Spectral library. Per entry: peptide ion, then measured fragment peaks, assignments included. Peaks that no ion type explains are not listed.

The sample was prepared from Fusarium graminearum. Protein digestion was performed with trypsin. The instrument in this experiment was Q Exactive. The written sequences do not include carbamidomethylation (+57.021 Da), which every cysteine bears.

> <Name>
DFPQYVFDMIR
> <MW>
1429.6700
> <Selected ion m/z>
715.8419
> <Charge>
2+
|m/z|rel_int|Ion|
|---|---|---|
|101.072|63|immonium Q|
|120.081|311|immonium F|
|136.076|109|immonium Y|
|175.119|183|y1|
|198.124|209|internal PQ-CO|
|226.119|898|internal PQ|
|235.108|444|a2|
|263.104|79|b2|
|389.182|188|internal PQY|
|419.244|252|y3|
|527.266|84|y8-H2O++|
|534.273|108|y4|
|576.283|230|y9-NH3++|
|584.795|223|y9++|
|681.340|403|y5|
|780.410|406|y6|
|943.475|999|y7|
|1054.501|169|y8-NH3|
|1071.536|319|y8|
|1168.581|316|y9|
Match probability: 99%

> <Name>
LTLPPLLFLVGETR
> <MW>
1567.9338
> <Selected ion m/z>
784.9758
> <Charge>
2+
|m/z|rel_int|Ion|
|---|---|---|
|167.118|12|internal PP-CO|
|175.119|21|y1|
|183.150|67|internal LP-CO|
|187.145|30|a2|
|195.113|17|internal PP|
|197.129|99|b2-H2O|
|211.145|64|internal LP|
|215.139|44|b2|
|276.167|120|y2|
|308.197|52|internal LPP|
|310.213|71|b3-H2O|
|324.229|40|internal PLL|
|421.282|58|internal LPPL|
|462.231|67|y4|
|471.298|17|internal PLLF|
|561.301|74|y5|
|568.350|29|internal PPLLF|
|572.842|83|y10++|
|584.382|16|internal PLLFL|
|621.368|999|y11++|
|674.385|102|y6|
|681.430|31|internal PPLLFL|
|683.454|15|internal PLLFLV|
|821.453|173|y7|
|934.539|167|y8|
|1047.626|87|y9|
|1144.677|359|y10|
|1241.729|394|y11|
|1354.807|27|y12|
Match probability: 99%